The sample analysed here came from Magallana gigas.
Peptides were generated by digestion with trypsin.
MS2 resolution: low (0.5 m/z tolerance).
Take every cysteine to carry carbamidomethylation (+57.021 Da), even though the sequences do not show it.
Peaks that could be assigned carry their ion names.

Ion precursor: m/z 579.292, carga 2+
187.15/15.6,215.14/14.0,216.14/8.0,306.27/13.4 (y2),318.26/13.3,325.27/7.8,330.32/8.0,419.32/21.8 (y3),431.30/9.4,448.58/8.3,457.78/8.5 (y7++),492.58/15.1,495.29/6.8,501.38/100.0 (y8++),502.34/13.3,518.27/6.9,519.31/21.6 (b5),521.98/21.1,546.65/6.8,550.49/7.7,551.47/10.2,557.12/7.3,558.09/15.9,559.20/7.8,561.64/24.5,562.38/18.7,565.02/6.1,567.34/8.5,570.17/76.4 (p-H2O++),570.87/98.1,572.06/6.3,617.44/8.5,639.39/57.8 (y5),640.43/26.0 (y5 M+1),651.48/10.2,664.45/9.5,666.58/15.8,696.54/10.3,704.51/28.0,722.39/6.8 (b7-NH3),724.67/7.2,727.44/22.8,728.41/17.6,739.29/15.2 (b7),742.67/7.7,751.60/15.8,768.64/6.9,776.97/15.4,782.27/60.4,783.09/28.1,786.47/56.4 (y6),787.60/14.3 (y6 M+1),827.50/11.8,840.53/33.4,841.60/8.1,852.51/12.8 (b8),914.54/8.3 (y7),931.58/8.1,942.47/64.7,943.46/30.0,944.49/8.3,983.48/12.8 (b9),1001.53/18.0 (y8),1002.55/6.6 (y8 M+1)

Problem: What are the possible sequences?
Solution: GVSQFGYLMR
Confidence: very high

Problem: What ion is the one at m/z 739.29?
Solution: At m/z 739.29 the ion is b7, which denotes the first 7 residues (GVSQFGY), charge 1+.

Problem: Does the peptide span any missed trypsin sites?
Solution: No missed cleavages.